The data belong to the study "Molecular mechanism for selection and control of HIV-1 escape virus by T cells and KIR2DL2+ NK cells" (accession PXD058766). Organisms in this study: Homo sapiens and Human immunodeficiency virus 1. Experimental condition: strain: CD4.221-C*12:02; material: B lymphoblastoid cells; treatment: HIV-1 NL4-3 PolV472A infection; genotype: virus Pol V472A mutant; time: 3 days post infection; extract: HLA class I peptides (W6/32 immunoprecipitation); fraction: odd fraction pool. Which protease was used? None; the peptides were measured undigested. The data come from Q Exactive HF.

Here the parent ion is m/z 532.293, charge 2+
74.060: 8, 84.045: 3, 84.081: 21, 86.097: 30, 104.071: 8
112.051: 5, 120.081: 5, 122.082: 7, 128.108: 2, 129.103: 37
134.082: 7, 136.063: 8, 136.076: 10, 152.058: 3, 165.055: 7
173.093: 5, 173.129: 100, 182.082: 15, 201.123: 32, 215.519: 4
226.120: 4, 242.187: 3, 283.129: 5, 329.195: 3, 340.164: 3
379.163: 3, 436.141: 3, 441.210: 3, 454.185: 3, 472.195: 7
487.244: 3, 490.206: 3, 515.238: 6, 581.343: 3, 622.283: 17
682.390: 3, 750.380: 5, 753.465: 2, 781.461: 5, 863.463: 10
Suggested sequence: SIIKPQNTY, probability 0.99
Elemental formula: C48H78N12O15
Calculated mass: 1062.5710 Da
Protein match: Telomerase reverse transcriptase (TERT, O14746)
Protein positions: 731-739
Protein's organism: Homo sapiens
Fragment matches: 74.060 is imm. T; 84.045 is imm. Q-NH3; 84.081 is imm. K-NH3; 86.097 is imm. L/I; 136.076 is imm. Y; 173.129 is a2; 182.082 is y1; 201.123 is b2; 226.120 is internal PQ; 242.187 is internal IK; 283.129 is y2; 340.164 is internal PQN; 379.163 is y3-H2O; 441.210 is internal PQNT; 622.283 is y5; 750.380 is y6; 753.465 is a7; 781.461 is b7; 863.463 is y7